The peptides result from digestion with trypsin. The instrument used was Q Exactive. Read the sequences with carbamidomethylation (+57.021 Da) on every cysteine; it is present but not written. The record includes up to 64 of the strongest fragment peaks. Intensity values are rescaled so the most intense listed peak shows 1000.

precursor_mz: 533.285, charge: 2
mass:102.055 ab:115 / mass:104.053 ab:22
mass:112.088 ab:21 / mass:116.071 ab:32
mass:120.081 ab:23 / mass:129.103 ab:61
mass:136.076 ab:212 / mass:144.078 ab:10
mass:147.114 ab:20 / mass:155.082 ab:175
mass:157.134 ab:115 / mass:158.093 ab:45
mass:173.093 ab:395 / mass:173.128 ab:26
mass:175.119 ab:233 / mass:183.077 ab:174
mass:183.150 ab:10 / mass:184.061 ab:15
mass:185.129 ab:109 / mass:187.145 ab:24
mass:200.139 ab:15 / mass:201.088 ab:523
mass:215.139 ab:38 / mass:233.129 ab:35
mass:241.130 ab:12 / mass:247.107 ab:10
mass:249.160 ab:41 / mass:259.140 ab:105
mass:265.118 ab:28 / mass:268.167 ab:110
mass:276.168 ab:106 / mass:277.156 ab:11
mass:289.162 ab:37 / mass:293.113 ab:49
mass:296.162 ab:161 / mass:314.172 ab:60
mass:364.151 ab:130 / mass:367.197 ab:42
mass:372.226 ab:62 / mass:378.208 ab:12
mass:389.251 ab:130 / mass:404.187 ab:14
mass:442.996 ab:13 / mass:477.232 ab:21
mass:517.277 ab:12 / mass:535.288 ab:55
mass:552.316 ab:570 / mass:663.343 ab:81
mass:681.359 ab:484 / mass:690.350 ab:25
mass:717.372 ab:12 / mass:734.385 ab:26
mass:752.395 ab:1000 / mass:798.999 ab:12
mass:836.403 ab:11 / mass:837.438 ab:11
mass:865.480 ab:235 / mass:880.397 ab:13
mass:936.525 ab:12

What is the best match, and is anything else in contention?
EAIAEYLTR, probability 99%

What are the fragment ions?
a_1: 102.055
R-NH3 immonium: 112.088
Y immonium: 136.076
internal-AI-CO: 157.134
y_1-NH3: 158.093
a_2: 173.093
y_1: 175.119
b_2-H2O: 183.077
internal-AI: 185.129
internal-LT-CO: 187.145
b_2: 201.088
internal-LT: 215.139
internal-YL-CO: 249.160
y_2-NH3: 259.140
internal-EY-CO: 265.118
y_2: 276.168
internal-YL: 277.156
internal-EY: 293.113
b_3-H2O: 296.162
b_3: 314.172
internal-AEY: 364.151
b_4-H2O: 367.197
y_3-NH3: 372.226
y_3: 389.251
internal-IAEY: 477.232
y_4-NH3: 535.288
y_4: 552.316
y_5-H2O: 663.343
y_5: 681.359
y_6-H2O: 734.385
y_6: 752.395
y_7: 865.480
y_8: 936.525

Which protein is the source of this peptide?
Aminotransferase (FUT82_14700, A0AAE6IXA7, Treponema phagedenis), residues 75 to 83 (shared; other genes: 1).